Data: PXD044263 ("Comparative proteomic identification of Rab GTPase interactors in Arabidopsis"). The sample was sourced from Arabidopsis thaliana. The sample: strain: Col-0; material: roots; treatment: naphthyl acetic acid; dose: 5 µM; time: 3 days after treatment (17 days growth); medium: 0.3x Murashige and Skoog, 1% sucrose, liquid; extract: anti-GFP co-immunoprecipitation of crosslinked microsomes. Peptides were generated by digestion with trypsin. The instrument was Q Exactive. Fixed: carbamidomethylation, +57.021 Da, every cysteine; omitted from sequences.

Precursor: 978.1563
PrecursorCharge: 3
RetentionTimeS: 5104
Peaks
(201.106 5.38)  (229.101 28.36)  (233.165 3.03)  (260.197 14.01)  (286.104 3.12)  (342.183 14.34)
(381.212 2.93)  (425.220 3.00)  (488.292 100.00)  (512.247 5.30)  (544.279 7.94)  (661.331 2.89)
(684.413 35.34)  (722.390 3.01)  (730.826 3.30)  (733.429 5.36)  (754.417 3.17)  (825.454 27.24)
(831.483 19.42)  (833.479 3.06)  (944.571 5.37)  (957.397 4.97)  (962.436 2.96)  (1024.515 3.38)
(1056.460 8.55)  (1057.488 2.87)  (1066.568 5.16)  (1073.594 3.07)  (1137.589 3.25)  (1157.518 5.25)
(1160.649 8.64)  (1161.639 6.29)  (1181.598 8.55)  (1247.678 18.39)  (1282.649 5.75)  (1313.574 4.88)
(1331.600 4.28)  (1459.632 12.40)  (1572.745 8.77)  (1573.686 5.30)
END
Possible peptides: {"SGMCSSPIHVTSSQLISSEIFPVPMIK": "99%"}
Modifications: only the fixed ones | Molecular formula: C128H210N32O40S3 | Calculated mass: 2931.4544 Da | Precursor mass error: -2.5 ppm | Share of listed intensity explained: 72% | Backbone bonds with an ion: 13 of 26 | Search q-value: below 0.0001 | From protein: (thale cress) hypothetical protein (At5g11280, A0A178UPA2) | Organism: Arabidopsis thaliana | Measured neutral mass: 2931.447 Da | Residues the ladder does not order: S1-H9, S12-Q14, P22-V23, P24-M25, I26-K27
Marked peaks: 201.11 = internal-PM-28; 229.10 = internal-PM; 260.20 = y2; 342.18 = internal-PMI; 425.22 = internal-PVPM; 488.29 = y4; 684.41 = y6; 831.48 = y7; 944.57 = y8; 957.40 = b9; 1056.46 = b10; 1073.59 = y9; 1157.52 = b11; 1160.65 = y10; 1247.68 = y11; 1313.57 = b13-18; 1459.63 = b14; 1572.75 = b15